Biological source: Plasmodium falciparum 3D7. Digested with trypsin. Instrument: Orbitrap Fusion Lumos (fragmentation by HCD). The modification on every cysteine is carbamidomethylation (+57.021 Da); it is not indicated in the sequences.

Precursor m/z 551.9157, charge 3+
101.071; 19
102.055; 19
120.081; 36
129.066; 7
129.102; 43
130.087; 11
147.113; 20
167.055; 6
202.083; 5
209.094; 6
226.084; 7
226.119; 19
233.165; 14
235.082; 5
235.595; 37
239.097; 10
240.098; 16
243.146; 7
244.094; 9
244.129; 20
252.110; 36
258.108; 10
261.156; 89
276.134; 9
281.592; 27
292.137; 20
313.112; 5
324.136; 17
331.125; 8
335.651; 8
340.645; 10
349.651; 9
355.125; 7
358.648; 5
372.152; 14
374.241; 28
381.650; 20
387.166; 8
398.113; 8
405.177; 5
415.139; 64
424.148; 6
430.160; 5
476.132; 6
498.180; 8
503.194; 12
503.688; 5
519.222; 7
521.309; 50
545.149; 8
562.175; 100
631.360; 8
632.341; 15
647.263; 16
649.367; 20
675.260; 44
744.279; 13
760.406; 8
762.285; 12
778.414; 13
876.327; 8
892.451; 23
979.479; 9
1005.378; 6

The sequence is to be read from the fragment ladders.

The precursor at m/z 551.9157 with charge 3+ has a neutral mass of 1652.725 Da.

y series, read from the C-terminus, starting from water plus a proton (19.018):
y1 147.113: +128.095 = K
y2 261.156: +114.043 = N
y3 374.241: +113.085 = L/I
y4 521.309: +147.068 = F
y5 649.367: +128.058 = Q
y6 778.414: +129.047 = E
y7 892.451: +114.037 = N
y8 979.479: +87.028 = S
From the last y ion to the whole peptide (MH+): 674.25 = unidentified residues

b series, N-terminal residue first, counted from a proton (1.007):
b2 252.110: +251.103 = a mass that would fit H + N
b3 415.139: +163.029 = M(+31.99)
b4 562.175: +147.036 = M(+15.99)
b5 675.260: +113.085 = L/I
b6 762.285: +87.025 = S
b7 876.327: +114.042 = N
b8 1005.378: +129.051 = E

Putting the steps together: <gap 251.103>M(+31.99)M(+15.99)LSNEQFLNK. This is not a full sequence. Any L could be I.

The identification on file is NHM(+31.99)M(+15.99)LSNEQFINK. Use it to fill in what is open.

- NH: calculated 251.102, observed 251.103
Calculated mass 1652.729 Da; observed 1652.725 Da.

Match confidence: 0.90
Peaks accounted for:
mz,ion
101.071,Q immonium
102.055,E immonium
120.081,F immonium
129.102,y_1-H2O
130.087,y_1-NH3
147.113,y_1
202.083,SN internal
226.084,NE-H2O internal
235.082,b_2-NH3
240.098,EQ-H2O internal
243.146,y_2-H2O
244.094,NE internal
244.129,y_2-NH3
252.110,b_2
258.108,EQ internal
261.156,y_2
276.134,QF internal
281.592,b_4^2
313.112,SNE-H2O internal
331.125,SNE internal
372.152,NEQ internal
374.241,y_3
381.650,b_6^2
387.166,EQF-H2O internal
398.113,b_3-NH3
405.177,EQF internal
415.139,b_3
430.160,b_7-NH3^2
498.180,b_4-CH4SO
503.194,b_8^2
519.222,NEQF internal
521.309,y_4
545.149,b_4-NH3
562.175,b_4
632.341,y_5-NH3
647.263,a_5
649.367,y_5
675.260,b_5
744.279,b_6-H2O
760.406,y_6-H2O
762.285,b_6
778.414,y_6
876.327,b_7
892.451,y_7
979.479,y_8
1005.378,b_8